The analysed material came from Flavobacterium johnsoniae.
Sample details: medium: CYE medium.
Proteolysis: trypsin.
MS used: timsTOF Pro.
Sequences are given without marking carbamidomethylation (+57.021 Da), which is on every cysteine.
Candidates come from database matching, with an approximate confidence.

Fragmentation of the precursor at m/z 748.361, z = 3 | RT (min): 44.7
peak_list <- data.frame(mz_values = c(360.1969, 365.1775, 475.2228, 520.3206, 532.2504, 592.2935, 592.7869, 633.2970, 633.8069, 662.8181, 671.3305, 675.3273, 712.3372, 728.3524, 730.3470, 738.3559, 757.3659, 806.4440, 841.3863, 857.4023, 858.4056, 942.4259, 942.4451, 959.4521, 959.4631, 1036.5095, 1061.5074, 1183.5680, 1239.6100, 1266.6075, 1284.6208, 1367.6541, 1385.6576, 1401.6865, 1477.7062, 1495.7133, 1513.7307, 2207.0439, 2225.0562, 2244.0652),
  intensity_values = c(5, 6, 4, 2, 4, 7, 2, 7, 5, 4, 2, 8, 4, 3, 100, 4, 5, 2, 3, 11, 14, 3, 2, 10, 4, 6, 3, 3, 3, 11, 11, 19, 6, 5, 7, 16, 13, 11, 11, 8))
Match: GLIVHQGTDDFTTQPTGN[Deamidated]AGGR
Match probability: 0.99
Molecular formula: C94H147N29O35 | Theoretical neutral mass: 2242.0614 Da | Intensity explained: 74% | Bond coverage: 11 of 21 | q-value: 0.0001
Fragment ions:
| m/z | ion |
|---|---|
| 360.1969 | y4 |
| 475.2228 | y5 |
| 520.3206 | b5 |
| 532.2504 | y6 |
| 592.2935 | b11^2 |
| 633.2970 | y7 |
| 633.8069 | b12-18^2 |
| 712.3372 | y8-18 |
| 730.3470 | y8 |
| 757.3659 | b14^2 |
| 806.4440 | b8 |
| 841.3863 | y9-17 |
| 858.4056 | y9 |
| 942.4259 | y10-17 |
| 942.4451 | b18^2 |
| 959.4521 | y10 |
| 1036.5095 | b10 |
| 1183.5680 | b11 |
| 1266.6075 | b12-18 |
| 1284.6208 | b12 |
| 1367.6541 | b13-18 |
| 1385.6576 | b13 |
| 1495.7133 | b14-18 |
| 1513.7307 | b14 |